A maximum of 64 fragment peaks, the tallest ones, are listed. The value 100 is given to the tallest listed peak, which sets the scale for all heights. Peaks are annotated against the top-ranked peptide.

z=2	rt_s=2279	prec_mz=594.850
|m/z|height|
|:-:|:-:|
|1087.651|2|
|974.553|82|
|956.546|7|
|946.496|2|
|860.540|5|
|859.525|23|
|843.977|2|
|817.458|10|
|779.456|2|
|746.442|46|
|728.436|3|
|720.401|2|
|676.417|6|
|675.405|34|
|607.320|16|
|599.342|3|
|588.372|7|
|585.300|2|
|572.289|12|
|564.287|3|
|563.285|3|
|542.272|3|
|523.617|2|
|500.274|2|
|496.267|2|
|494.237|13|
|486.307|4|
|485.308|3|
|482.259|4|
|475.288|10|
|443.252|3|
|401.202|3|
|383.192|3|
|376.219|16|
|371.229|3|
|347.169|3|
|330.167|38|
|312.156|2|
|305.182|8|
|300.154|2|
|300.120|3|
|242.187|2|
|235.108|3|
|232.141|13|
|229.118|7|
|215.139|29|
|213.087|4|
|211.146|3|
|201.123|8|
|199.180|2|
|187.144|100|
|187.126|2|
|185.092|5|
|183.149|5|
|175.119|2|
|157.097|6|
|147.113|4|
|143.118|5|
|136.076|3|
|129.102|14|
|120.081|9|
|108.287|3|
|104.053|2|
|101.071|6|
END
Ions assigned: y1+ +K at 147.113, y3+ +GT at 305.182, y4+ +A at 376.219, y5+ +V at 475.288, y6+ +L at 588.372, y7+ +S at 675.405, y8+ +A at 746.442, y9+ +L at 859.525, y10+ +D at 974.553, b2+ +TL at 215.139, b3+ +D at 330.167, b4+ +L at 443.252, y1-H2O+ at 129.102, y8-H2O+ at 728.436, y10-H2O+ at 956.546, b3-H2O+ at 312.156, a2+ at 187.144, internal SL at 201.123, internal LD at 229.118, internal DLA at 300.154, internal ASLV at 371.229
Match: TLDLASLVAGTK - 90%
PTMs: none; Intensity explained: 71%; Bonds covered: 9 of 11; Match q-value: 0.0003; Protein match: ATPase AAA-2 domain protein (Celly_2413, F0RHG4); Residues: 273-284; Specificity: one end was not made by the enzyme

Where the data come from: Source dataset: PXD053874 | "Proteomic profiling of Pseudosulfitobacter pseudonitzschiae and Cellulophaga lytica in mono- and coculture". Organisms in this study: Cellulophaga lytica and Pseudosulfitobacter pseudonitzschiae. Sample conditions: material: cells from agar colonies; medium: RMAR agar (1.2% agar). Proteins were proteolysed with trypsin. Note that the data were acquired on Orbitrap Exploris 480 with HCD fragmentation.